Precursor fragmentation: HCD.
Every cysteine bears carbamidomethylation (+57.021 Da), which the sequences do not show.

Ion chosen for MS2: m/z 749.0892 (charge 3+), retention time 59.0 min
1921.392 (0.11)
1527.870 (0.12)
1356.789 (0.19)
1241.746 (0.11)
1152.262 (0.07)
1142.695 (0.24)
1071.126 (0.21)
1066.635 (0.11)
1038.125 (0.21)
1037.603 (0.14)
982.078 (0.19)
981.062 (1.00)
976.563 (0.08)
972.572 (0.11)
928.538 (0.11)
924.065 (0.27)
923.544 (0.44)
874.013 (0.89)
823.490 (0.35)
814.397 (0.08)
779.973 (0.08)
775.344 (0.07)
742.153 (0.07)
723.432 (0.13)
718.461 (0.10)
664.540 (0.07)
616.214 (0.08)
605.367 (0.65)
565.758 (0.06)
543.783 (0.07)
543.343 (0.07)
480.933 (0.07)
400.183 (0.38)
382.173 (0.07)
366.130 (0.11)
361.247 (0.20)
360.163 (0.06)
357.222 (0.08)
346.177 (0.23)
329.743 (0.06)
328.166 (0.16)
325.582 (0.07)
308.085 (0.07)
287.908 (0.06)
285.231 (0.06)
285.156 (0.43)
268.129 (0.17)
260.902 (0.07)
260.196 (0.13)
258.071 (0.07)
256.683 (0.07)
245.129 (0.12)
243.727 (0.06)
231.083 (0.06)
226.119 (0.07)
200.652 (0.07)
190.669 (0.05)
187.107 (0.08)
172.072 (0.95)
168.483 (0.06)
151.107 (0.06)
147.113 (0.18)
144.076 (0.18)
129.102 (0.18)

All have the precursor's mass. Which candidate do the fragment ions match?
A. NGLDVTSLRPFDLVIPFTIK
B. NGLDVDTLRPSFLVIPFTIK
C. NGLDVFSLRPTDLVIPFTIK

NGLDVTSLRPFDLVIPFTIK, candidate A. Per candidate, the matched b and y ions number 14 for A, 12 for B and 12 for C.

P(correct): 0.99
Fragment assignments:
* 129.102 = y1-H2O
* 144.076 = a2
* 147.113 = y1
* 172.072 = b2
* 245.129 = PF internal
* 260.196 = y2
* 268.129 = b3-NH3
* 285.156 = b3
* 328.166 = PFT-H2O internal
* 346.177 = PFT internal
* 361.247 = y3
* 382.173 = b4-H2O
* 400.183 = b4
* 605.367 = y5
* 723.432 = y12²⁺
* 779.973 = y13²⁺
* 823.490 = y14²⁺
* 874.013 = y15²⁺
* 923.544 = y16²⁺
* 981.062 = y17²⁺
* 1037.603 = y18²⁺